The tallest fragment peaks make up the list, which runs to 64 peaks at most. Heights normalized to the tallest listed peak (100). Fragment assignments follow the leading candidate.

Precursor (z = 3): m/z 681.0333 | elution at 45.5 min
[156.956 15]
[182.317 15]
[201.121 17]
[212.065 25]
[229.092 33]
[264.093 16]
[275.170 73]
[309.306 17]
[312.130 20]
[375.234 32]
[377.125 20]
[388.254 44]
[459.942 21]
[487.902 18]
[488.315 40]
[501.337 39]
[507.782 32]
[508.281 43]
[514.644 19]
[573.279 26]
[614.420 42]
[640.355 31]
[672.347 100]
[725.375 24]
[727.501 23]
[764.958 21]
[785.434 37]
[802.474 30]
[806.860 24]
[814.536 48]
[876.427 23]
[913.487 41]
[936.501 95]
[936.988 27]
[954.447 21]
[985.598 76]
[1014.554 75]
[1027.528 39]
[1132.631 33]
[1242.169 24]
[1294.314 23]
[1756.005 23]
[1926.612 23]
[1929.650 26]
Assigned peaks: y3 375.234, y4 488.315, y7 802.474, y9 1014.554, y9^2 507.782, b5 573.279, b6 672.347, b7 785.434, b8 913.487, b9 1027.528
Possible sequences:
1. DRIGMVLQNPDSQVILSR, probability 0.90
PTMs: none
Chemical formula: C86H149N27O28S
Monoisotopic mass: 2040.0786 Da
Precursor mass error: -0.3 ppm
Intensity explained: 30%
Bonds covered: 8 of 17
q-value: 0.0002
From protein: ABC transporter related protein (MSMEI_6542, I7FVL1)
Protein's organism: Mycolicibacterium smegmatis
Order not fixed by the main ion series: D1-M5, P10-D11, S12-V14, L16-R18

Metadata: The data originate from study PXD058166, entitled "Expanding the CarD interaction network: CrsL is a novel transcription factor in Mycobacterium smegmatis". The sample comes from Mycolicibacterium smegmatis. The sample: material: cells; genotype: CarD-FLAG; treatment: anhydrotetracycline induction; dose: 1 ng/mL anhydrotetracycline; time: stationary phase (24 h); medium: Middlebrook 7H9 with 0.2% glycerol and 0.05% Tween 80; extract: anti-FLAG immunoprecipitation eluate. Proteins were proteolysed with trypsin. MS instrument: Orbitrap Fusion Lumos | fragmentation: HCD.